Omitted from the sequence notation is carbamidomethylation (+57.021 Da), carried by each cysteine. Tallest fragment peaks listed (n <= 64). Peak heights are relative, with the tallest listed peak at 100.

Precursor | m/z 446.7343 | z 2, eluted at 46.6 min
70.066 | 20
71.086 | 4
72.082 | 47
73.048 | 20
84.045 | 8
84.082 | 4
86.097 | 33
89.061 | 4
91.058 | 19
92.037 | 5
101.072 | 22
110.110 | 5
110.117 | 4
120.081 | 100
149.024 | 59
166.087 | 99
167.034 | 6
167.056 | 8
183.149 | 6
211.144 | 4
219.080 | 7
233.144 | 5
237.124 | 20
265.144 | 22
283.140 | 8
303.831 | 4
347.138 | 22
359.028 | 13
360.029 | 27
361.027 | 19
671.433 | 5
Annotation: y1 +F 166.09 | y2 +A 237.12 | b2 +M[+15.9949]A 219.08 | b3 +Q 347.14 | b3-CH4SO 283.14 | int. PI-CO 183.15 | int. PI 211.14 | P immonium 70.07 | V immonium 72.08 | Q-NH3 immonium 84.05 | L/I immonium 86.10 | Q immonium 101.07 | F immonium 120.08
Leading candidate: M[+15.9949]AQPIVAF [0.98]
Precursor mass error: +1.8 ppm
Bond coverage: 4 of 7
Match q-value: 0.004
Protein's organism: Homo sapiens
Peptide ends: one end was not made by the enzyme
Residues the ladder does not order: M1-A2, P4-V6

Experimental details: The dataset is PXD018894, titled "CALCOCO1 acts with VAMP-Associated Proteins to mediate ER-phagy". Biological source: Homo sapiens. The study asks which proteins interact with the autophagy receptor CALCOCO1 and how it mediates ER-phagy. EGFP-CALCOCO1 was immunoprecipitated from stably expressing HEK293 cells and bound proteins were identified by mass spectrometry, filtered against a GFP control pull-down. Experimental condition: strain: Flp-In T-REx HEK293; material: cell lysate; genotype: stable expression of EGFP-CALCOCO1; treatment: bait: EGFP-CALCOCO1; extract: GFP immunoprecipitate. Proteins were proteolysed with trypsin. Fragment spectra were generated by HCD and measured on Q Exactive.